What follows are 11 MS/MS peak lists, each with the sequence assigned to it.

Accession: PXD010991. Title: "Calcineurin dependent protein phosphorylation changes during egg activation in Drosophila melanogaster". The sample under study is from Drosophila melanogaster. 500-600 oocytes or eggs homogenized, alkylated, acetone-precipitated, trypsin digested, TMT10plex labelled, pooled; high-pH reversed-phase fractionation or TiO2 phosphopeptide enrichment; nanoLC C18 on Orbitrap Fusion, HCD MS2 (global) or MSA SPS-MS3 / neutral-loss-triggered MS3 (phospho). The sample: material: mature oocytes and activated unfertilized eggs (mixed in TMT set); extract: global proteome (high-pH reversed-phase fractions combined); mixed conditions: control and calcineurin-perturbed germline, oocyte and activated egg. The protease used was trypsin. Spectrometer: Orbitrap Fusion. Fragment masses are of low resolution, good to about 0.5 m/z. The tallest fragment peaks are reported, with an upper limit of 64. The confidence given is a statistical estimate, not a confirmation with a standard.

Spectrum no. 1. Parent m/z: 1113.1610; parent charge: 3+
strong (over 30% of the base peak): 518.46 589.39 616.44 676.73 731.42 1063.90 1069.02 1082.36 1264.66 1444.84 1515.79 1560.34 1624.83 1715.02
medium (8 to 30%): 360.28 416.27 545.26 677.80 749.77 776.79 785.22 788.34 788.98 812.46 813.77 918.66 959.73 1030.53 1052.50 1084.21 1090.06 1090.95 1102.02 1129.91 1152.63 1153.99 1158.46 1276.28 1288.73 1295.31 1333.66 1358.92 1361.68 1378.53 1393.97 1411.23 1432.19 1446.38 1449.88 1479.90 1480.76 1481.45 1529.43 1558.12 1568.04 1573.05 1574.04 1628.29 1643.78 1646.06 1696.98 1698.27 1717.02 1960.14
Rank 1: (tmt)-DVTADGPGSENGDAGAAGSTNGSSDNQSAASGQR
ID confidence: firm
Matched peaks: 360.28 is y3, 416.27 is a2, 518.46 is y5, 545.26 is b3, 589.39 is y6, 616.44 is b4, 676.73 is y7, 677.80 is y7 isotope, 731.42 is b5, 788.34 is b6, 812.46 is y17 2+, 918.66 is y9, 1090.95 is y24 2+, 1158.46 is b10, 1264.66 is y13, 1295.31 is y29-H2O 2+, 1361.68 is y30 2+ or y14-NH3, 1378.53 is y14, 1444.84 is b13, 1446.38 is b30 2+, 1479.90 is y15, 1480.76 is b31-H2O 2+, 1515.79 is b14, 1643.78 is b16, 1715.02 is b17, 1960.14 is b20

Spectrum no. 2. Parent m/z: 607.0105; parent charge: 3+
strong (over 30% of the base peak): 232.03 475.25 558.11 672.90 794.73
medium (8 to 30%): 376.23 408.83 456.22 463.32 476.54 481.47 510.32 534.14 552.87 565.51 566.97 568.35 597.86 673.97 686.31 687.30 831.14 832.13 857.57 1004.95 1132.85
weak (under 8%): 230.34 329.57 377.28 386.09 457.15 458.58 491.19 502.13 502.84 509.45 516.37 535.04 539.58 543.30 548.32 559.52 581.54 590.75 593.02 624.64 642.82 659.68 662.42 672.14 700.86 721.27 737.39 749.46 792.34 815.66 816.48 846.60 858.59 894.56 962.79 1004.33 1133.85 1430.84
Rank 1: (tmt)-K(tmt)VEFGLPDQDGR
ID confidence: firm
Matched peaks: 232.03 is y2, 475.25 is y4, 502.84 is y9 2+, 510.32 is b5 2+, 558.11 is b6-H2O 2+ or y10-H2O 2+, 559.52 is a1, 566.97 is b6 2+, 672.90 is b8 2+, 686.31 is b2, 687.30 is y6, 794.73 is b10 2+, 815.66 is b3, 857.57 is y8, 858.59 is y8 isotope, 962.79 is b4, 1004.33 is y9, 1132.85 is b6, 1133.85 is b6 isotope

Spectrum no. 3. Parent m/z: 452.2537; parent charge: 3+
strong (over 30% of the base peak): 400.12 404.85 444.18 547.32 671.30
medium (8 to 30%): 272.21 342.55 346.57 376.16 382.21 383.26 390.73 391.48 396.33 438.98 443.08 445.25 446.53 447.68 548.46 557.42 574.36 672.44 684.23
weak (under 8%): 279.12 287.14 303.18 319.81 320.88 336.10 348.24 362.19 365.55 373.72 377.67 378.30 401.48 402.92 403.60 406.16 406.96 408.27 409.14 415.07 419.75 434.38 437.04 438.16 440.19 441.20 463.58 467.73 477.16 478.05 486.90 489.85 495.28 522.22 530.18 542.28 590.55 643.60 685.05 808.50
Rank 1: (tmt)-VDLNHFQPR
ID confidence: firm
Matched peaks: 272.21 is y2, 342.55 is y5 2+, 382.21 is y3-H2O, 400.12 is y3, 404.85 is b5 2+, 444.18 is b2, 445.25 is b2 isotope, 446.53 is prec-H2O 3+, 547.32 is y4, 548.46 is y4 isotope, 557.42 is b3, 671.30 is b4, 672.44 is b4 isotope, 684.23 is y5, 685.05 is y5 isotope

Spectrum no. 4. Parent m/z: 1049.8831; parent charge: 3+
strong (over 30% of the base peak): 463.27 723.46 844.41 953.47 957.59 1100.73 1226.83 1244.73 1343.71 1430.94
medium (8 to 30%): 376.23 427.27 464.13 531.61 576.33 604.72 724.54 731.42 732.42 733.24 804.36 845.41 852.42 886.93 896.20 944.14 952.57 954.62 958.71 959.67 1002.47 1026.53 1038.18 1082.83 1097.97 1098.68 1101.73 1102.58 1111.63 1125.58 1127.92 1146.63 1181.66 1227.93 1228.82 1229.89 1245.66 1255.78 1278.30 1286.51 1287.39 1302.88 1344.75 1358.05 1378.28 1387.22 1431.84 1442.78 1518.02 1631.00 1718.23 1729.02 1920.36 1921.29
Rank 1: (tmt)-VSDSLLISTVGESGDTEQFTEFISK(tmt)
ID confidence: firm
Matched peaks: 376.23 is y1, 463.27 is y2, 464.13 is y2 isotope, 576.33 is y3, 723.46 is y4, 724.54 is y4 isotope, 731.42 is b5, 732.42 is b5 isotope, 844.41 is b6, 852.42 is y5, 886.93 is b16-H2O 2+, 896.20 is b16 2+, 952.57 is y15 2+, 953.47 is y6, 954.62 is y6 isotope, 957.59 is b7, 958.71 is b7 isotope, 1002.47 is y16 2+, 1026.53 is b8-H2O, 1097.97 is b19 2+, 1100.73 is y7, 1101.73 is y7 isotope, 1226.83 is b10-H2O, 1227.93 is b10-H2O isotope, 1244.73 is b10, 1245.66 is b10 isotope, 1286.51 is b22 2+, 1430.94 is b12, 1431.84 is b12 isotope, 1518.02 is b13, 1631.00 is y12

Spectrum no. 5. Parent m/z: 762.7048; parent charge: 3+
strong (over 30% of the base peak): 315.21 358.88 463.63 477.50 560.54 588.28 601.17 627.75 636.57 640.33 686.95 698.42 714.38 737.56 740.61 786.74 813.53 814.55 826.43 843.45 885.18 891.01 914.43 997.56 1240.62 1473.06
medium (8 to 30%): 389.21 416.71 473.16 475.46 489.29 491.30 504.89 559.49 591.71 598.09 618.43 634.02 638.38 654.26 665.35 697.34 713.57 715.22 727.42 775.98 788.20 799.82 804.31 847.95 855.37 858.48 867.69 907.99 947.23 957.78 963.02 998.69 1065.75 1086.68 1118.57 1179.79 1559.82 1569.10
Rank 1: (ac)-SAEAEAIVTTATADVSS(ph)PSK(tmt)
ID confidence: good
Matched peaks: 358.88 is y5-H3PO4 2+, 463.63 is y2, 560.54 is y3, 601.17 is y9 2+ or b6, 636.57 is y10 2+, 686.95 is y11 2+, 714.38 is b7, 715.22 is b7 isotope, 727.42 is y4, 813.53 is b8, 814.55 is y5, 843.45 is y14 2+, 914.43 is b9, 947.23 is b19-H2O 2+, 1086.68 is b11, 1559.82 is b16

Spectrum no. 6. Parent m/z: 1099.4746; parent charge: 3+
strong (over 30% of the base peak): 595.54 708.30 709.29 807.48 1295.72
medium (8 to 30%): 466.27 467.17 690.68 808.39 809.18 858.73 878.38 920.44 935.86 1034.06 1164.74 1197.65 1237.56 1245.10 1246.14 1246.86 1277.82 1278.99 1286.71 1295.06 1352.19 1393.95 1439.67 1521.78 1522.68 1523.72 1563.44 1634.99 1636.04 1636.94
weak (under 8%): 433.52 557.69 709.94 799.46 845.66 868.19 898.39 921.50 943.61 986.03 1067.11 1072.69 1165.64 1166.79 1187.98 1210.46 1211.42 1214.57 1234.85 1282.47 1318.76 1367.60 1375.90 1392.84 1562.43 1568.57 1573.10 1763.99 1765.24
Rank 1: (tmt)-IDDM(ox)SLDELDELEDS(ph)EDEAVLEQYR
ID confidence: firm
Matched peaks: 466.27 is y3, 595.54 is y4, 708.30 is y5, 709.94 is y11 2+, 807.48 is y6 or b5, 878.38 is y7, 920.44 is b6, 921.50 is b6 isotope, 1164.74 is b8, 1165.64 is b8 isotope, 1277.82 is b9, 1295.06 is b20 2+, 1392.84 is b10, 1521.78 is b11, 1634.99 is b12, 1636.04 is b12 isotope, 1763.99 is b13

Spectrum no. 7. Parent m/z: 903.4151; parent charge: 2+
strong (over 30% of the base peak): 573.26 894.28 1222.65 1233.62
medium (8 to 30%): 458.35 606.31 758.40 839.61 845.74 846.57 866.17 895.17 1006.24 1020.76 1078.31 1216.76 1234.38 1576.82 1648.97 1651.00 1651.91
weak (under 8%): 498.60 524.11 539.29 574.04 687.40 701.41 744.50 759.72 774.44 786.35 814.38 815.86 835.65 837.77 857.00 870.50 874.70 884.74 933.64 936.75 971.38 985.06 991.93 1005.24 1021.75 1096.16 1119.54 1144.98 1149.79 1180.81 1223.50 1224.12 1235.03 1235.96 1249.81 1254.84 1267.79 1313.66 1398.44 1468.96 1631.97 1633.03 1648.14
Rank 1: (tmt)-GGNDGGVSSGYSSNYR
ID confidence: firm
Matched peaks: 458.35 is b3, 539.29 is y4, 573.26 is b4, 687.40 is b6, 758.40 is a7, 786.35 is b7, 846.57 is y7, 894.28 is prec-H2O 2+, 933.64 is y8, 1020.76 is y9, 1021.75 is y9 isotope, 1119.54 is y10, 1180.81 is b11, 1233.62 is y12, 1249.81 is b12-H2O, 1267.79 is b12, 1631.97 is b15, 1633.03 is b15 isotope

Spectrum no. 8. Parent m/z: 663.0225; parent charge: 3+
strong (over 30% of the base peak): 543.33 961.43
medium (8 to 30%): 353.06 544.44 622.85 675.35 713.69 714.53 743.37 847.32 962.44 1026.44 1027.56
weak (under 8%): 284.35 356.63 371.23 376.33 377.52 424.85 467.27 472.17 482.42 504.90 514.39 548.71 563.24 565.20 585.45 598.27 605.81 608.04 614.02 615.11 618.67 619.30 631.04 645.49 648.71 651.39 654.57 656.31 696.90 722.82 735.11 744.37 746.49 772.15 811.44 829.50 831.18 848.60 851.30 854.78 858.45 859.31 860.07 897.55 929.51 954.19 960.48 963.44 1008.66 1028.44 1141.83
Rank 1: (tmt)-QM(ox)LGATNPADSLPGTIR
ID confidence: firm
Matched peaks: 543.33 is y5, 544.44 is y5 isotope, 622.85 is b10 2+, 656.31 is y6, 675.35 is b4, 713.69 is b12-H2O 2+, 743.37 is y7, 744.37 is y7 isotope, 746.49 is b5, 847.32 is b6, 858.45 is y8, 929.51 is y9, 961.43 is b7, 962.44 is b7 isotope, 1026.44 is y10, 1027.56 is y10 isotope

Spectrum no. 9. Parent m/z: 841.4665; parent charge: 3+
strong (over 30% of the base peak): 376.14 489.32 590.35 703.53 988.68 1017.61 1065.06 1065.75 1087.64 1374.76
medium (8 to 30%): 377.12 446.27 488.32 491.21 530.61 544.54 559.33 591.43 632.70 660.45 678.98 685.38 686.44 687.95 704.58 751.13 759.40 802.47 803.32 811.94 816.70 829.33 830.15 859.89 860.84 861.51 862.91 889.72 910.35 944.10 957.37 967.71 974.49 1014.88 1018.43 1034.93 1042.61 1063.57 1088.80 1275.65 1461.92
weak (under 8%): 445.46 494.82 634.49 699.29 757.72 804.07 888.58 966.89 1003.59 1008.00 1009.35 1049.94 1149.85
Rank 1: (tmt)-GFDPNEVVSTVSSDGVLTLK(tmt)
ID confidence: firm
Matched peaks: 376.14 is y1, 377.12 is y1 isotope, 445.46 is b6 2+, 489.32 is y2, 494.82 is b7 2+, 590.35 is y3, 591.43 is y3 isotope, 678.98 is b11-H2O 2+, 686.44 is y4-NH3, 687.95 is b11 2+, 703.53 is y4, 704.58 is y4 isotope, 802.47 is y5, 910.35 is b16 2+, 966.89 is b17 2+, 974.49 is y7, 988.68 is b7, 1017.61 is b18 2+, 1065.06 is b19-H2O 2+, 1087.64 is b8, 1088.80 is b8 isotope, 1275.65 is b10, 1374.76 is b11, 1461.92 is b12

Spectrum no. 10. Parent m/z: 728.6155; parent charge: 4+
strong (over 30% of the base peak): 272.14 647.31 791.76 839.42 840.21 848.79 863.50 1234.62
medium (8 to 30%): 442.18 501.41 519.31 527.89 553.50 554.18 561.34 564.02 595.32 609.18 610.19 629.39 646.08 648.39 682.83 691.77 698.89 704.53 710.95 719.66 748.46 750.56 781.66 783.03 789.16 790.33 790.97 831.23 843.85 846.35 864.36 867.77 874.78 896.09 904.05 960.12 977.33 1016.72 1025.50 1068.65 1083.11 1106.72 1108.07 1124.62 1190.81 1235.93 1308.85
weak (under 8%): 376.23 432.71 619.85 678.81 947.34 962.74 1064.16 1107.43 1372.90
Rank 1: (tmt)-TTSQTDNEQPQGETAQK(tmt)RT(ph)PR
ID confidence: good
Not ruled out: (tmt)-TTSQTDNEQPQGET(ph)AQK(tmt)RTPR [speculative]
Same sequence; the site is what is uncertain.
Matched peaks, assuming the first: 272.14 is y2, 432.71 is b6 2+, 519.31 is b3, 527.89 is y11 3+, 609.18 is y4, 629.39 is b4-H2O, 647.31 is b4, 648.39 is b4 isotope, 704.53 is prec-H3PO4 4+, 748.46 is b5, 790.97 is y11 2+, 839.42 is y12 2+, 863.50 is b6, 864.36 is b6 isotope, 1025.50 is y15 2+, 1234.62 is b9

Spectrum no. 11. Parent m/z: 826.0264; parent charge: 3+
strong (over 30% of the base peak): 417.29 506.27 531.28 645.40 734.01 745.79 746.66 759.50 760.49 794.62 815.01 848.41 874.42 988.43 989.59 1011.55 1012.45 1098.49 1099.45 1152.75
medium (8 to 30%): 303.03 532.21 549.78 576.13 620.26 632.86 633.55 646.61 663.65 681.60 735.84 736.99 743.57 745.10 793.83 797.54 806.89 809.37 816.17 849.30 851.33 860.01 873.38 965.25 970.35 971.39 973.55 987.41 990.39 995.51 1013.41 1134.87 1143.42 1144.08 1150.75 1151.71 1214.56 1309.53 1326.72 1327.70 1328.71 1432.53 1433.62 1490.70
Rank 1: (tmt)-QM(ox)DNNYSNNYNNNNNNQR
ID confidence: firm
Matched peaks: 303.03 is y2, 417.29 is y3, 531.28 is y4, 532.21 is y4 isotope, 576.13 is y9 2+, 620.26 is b3, 632.86 is y10 2+, 645.40 is y5, 745.79 is b10 2+, 759.50 is y6, 815.01 is y13 2+, 848.41 is b5, 849.30 is b5 isotope, 873.38 is y7, 970.35 is y8-NH3, 973.55 is b14 2+, 987.41 is y8, 1011.55 is b6, 1098.49 is b7, 1099.45 is b7 isotope, 1326.72 is b9